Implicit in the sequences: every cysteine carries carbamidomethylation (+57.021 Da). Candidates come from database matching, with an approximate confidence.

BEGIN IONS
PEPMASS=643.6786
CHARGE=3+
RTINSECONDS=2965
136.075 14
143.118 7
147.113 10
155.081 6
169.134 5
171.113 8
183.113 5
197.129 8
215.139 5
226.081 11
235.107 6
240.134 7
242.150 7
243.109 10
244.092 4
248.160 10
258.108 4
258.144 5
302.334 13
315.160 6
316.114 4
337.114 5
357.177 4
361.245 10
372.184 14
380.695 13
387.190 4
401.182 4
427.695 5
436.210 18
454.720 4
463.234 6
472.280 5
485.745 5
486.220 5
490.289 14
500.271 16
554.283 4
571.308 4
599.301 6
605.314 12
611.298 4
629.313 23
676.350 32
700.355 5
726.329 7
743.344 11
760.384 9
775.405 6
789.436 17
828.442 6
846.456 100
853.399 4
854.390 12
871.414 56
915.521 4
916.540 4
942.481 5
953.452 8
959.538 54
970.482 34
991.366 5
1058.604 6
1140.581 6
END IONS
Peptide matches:
  KEELENQVIGLADELTK (prob. 99%)
PTMs: none
Chemical formula: C83H141N21O31
Share of listed intensity explained: 80%
Bonds covered: 15 of 16
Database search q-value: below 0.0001
Taxon: Giardia duodenalis
Order not fixed by the main ion series: K1-E2
Fragment ions: 147.113 [y1]; 248.160 [y2]; 361.245 [y3]; 490.289 [y4]; 605.314 [y5]; 676.350 [y6]; 789.436 [y7]; 846.456 [y8]; 959.538 [y9]; 1058.604 [y10]; 258.144 [b2]; 387.190 [b3]; 500.271 [b4]; 629.313 [b5]; 315.160 [b5 2+]; 372.184 [b6 2+]; 871.414 [b7]; 436.210 [b7 2+]; 970.482 [b8]; 485.745 [b8 2+]; 1140.581 [b10]; 472.280 [y4-H2O]; 828.442 [y8-H2O]; 240.134 [b2-H2O]; 611.298 [b5-H2O]; 726.329 [b6-NH3]; 853.399 [b7-H2O]; 854.390 [b7-NH3]; 427.695 [b7-NH3 2+]; 953.452 [b8-NH3]; 143.118 [internal-IG-CO]; 171.113 [internal-IG]; 197.129 [internal-LT-H2O]; 215.139 [internal-LT]; 226.081 [internal-EN-H2O]; 242.150 [internal-GLA]; 243.109 [internal-NQ]; 244.092 [internal-EN]; 316.114 [internal-ADE]; 357.177 [internal-LEN]; 486.220 [internal-ELEN]

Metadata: The sample was taken from Giardia duodenalis assemblage B. The study tests how stable transfection with a plasmid expressing a foreign gene (E. coli glucuronidase A, GusA, with a puromycin resistance marker) changes the whole proteome of Giardia lamblia WBC6 trophozoites. Untransfected and GusA-transfected trophozoites were compared by label-free shotgun proteomics with three biological replicates each and three repeat injections. The sample: strain: WBC6; material: trophozoites; genotype: wild type (untransfected); medium: modified TYI-S-33. For digestion, trypsin was used. The measurements used Q Exactive HF as the mass spectrometer and HCD for fragmentation.